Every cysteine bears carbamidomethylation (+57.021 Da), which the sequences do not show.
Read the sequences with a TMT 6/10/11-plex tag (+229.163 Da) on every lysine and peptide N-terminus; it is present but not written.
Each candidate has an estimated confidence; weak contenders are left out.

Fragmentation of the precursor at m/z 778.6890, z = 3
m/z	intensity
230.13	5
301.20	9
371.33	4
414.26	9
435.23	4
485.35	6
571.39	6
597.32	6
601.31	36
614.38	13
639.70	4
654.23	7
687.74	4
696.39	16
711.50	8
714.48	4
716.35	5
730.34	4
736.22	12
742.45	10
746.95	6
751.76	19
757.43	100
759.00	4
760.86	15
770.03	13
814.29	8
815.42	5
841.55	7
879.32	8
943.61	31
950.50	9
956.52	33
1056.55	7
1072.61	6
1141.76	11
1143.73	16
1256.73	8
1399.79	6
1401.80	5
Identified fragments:
y3 435.23
y9(2+) 571.39
b8(2+) 597.32
y11(2+) or y5-NH3 696.39
b10(2+) 711.50
b11(2+) 760.86
b6 943.61
b14(2+) 950.50
b7 1056.55
y9 1141.76
First choice: M(ox)AYCGDLHNNVTYDLM(ox)R (prob. 90%)
Modifications: oxidation on M1 and oxidation on M16
Calculated mass: 2333.0442 Da
Mass error: +0.4 ppm
Explained intensity: 23%
Bond coverage: 6 of 16
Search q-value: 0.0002
Source protein: ornithine carbamoyltransferase (PAPYR_1385, A0ABQ8UXT3)
Precursor neutral mass: 2333.045 Da
Residues whose order the peaks leave open: M1-D6, T12-D14, L15-R17

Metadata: Source species: Paratrimastix pyriformis. Sample details: material: cells; tmt channels: differential centrifugation subcellular fractions (LOPIT). The digestion used trypsin. Acquisition details: instrument Orbitrap Fusion, fragmentation CID. Fragment tolerance: 0.5 m/z.